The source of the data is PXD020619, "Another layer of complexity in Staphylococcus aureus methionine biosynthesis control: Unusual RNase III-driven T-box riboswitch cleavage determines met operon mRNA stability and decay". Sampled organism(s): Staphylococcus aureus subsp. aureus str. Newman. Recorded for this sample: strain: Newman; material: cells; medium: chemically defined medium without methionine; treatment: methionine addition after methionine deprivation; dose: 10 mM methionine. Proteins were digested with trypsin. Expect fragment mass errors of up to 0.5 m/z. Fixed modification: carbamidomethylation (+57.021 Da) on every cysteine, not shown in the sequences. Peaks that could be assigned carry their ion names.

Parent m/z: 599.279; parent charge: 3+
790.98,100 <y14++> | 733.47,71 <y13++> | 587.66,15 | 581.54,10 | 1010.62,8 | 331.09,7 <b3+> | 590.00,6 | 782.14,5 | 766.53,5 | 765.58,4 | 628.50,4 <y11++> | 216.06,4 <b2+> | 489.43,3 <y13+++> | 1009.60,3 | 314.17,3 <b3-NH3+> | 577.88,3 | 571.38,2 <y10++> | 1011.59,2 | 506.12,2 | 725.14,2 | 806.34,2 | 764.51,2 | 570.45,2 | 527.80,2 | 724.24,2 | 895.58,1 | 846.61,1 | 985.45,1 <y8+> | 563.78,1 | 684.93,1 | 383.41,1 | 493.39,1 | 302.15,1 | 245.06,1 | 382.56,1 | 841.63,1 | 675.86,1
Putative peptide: SQDPINGVSHSEWSSR[+10.0083] (90%)
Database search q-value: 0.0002 | Protein match: Haloacid dehalogenase-like hydrolase (NWMN_2054, A0A0H3K9Q4) | Taxon: Staphylococcus aureus | Measured neutral mass: 1794.815 Da | Residues the ladder does not order: S1-Q2, P4-I5, G7-V8, S9-R16